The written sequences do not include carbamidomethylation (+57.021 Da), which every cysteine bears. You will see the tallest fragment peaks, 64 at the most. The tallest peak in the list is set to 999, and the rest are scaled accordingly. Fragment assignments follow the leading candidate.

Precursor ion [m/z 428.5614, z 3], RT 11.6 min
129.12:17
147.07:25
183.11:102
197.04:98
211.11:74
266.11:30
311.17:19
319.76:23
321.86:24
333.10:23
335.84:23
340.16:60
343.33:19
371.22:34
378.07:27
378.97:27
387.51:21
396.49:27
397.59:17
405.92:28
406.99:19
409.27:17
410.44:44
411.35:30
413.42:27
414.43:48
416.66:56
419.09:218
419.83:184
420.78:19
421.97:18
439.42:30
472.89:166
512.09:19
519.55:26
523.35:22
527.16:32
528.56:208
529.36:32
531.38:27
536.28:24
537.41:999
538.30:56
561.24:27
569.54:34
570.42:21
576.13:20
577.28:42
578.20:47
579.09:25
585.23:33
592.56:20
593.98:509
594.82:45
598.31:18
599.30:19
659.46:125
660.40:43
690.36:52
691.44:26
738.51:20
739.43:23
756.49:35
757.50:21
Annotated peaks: 537.41 y9(2+) | 593.98 y10(2+) | 528.56 y9-18(2+) | 472.89 y8(2+) | 183.11 a2 | 211.11 b2 | 340.16 b3 | 531.38 y4 | 147.07 y1
Peptide candidates:
  PLEVAQDRNNK, very strong, 99%
PTMs: none; Intensity explained: 51%; Backbone bonds with an ion: 5 of 10; Protein's organism: Bacillus subtilis; Neutral mass: 1282.662 Da; Order not fixed by the main ion series: V4-D7, R8-N10

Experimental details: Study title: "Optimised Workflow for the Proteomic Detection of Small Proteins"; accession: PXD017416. Organism of origin: Bacillus subtilis subsp. subtilis str. 168. The sample: strain: 168 trp+; material: cells (intracellular proteins); extract: Lys-C digest; method: LTQ Orbitrap Elite, CID. Fragmentation was done with CID. Expect fragment mass errors of up to 0.5 m/z.